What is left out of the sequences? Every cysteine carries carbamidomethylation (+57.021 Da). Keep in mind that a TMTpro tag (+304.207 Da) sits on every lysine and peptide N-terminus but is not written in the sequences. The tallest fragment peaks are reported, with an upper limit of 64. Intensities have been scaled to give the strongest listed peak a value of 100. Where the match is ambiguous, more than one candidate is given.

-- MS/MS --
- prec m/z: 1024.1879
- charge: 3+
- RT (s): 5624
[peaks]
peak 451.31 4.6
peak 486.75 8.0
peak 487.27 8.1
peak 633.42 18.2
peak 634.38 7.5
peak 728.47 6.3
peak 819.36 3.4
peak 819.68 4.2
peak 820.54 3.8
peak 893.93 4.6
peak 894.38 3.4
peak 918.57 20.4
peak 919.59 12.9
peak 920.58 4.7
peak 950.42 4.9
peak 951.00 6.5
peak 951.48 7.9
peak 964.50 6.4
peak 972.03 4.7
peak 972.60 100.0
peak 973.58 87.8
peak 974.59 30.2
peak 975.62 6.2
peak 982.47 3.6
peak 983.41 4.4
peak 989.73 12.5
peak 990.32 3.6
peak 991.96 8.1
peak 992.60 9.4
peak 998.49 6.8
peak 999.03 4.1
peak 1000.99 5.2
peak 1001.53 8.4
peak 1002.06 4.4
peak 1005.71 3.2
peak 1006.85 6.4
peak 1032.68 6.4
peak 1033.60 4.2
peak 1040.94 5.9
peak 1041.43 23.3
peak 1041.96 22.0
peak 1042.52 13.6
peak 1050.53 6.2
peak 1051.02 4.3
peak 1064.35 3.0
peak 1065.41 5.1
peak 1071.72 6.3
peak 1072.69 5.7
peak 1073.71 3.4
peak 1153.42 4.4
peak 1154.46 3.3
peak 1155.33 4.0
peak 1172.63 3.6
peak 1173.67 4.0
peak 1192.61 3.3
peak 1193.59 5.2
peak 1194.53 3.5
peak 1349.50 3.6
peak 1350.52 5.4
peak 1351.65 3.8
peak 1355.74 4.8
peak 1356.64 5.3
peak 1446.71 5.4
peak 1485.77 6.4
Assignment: AGTVWVNCYEEGDLTVPFGGYK, 99%
Mods: only the fixed ones; Elemental formula: C128[13C]14H210N28[15N]4O41S; Matched intensity: 38%; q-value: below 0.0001; Protein: Aldehyde dehydrogenase (KY5_2591, A0A291Q7D2); Location: 457-478; Species: Streptomyces formicae
Labelled peaks: y1 at 451.31 | y4 at 728.47 | y6 at 972.60 | y6++ at 487.27 | y7 at 1071.72 | b4 at 633.42 | b6 at 918.57 | b7 at 1032.68 | b8 at 1192.61 | b9 at 1355.74 | b15-H2O++ or b15-NH3++ at 991.96 | b16-H2O++ or b16-NH3++ at 1041.43 | b4 iso1 at 634.38 | b6 iso1 at 919.59 | b7 iso1 at 1033.60

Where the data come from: This one is from Streptomyces formicae. Experimental condition: material: whole-cell biomass; medium: SFM agar; time: 5 days growth. Proteins were subjected to digestion with trypsin. How were the spectra acquired? On Orbitrap Eclipse, using CID. Expect fragment mass errors of up to 0.5 m/z.